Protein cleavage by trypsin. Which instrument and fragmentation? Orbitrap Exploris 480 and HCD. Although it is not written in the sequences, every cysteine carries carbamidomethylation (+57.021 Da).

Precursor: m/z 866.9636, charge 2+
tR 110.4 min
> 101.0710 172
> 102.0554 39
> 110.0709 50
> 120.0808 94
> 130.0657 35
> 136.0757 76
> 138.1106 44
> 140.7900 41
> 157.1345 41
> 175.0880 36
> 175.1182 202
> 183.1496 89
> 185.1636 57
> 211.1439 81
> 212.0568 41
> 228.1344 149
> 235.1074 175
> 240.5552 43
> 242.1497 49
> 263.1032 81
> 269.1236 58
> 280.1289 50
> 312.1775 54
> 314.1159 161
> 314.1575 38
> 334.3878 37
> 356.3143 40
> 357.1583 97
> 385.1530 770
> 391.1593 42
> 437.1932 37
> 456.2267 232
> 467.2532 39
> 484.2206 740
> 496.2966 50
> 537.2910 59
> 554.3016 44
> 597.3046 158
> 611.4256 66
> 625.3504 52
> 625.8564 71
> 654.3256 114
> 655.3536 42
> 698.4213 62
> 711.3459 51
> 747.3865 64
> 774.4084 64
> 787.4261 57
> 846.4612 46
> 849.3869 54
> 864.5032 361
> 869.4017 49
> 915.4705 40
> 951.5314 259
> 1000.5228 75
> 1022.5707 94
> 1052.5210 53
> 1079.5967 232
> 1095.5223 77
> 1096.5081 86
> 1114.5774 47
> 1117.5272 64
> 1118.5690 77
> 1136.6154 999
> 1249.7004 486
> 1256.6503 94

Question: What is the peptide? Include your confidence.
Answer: (-17.03)-QMAAVIGGASPASIALHR, very strong

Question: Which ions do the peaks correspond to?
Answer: {"y12+": 1136.6154, "b4+": 385.1530, "b5+": 484.2206, "y13+": 1249.7004, "y8+": 864.5032, "y9+": 951.5314, "a5+": 456.2267, "y11+": 1079.5967, "y1+": 175.1182, "Imm-Q": 101.0710, "b3+": 314.1159, "b6+": 597.3046, "internal-IGG": 228.1344, "b7+": 654.3256, "a4+": 357.1583, "y10+": 1022.5707, "y13++ iso1": 625.8564, "y2+": 312.1775, "y13++": 625.3504, "b8+": 711.3459, "Imm-H": 110.0709, "y4+": 496.2966, "internal-AAV": 242.1497}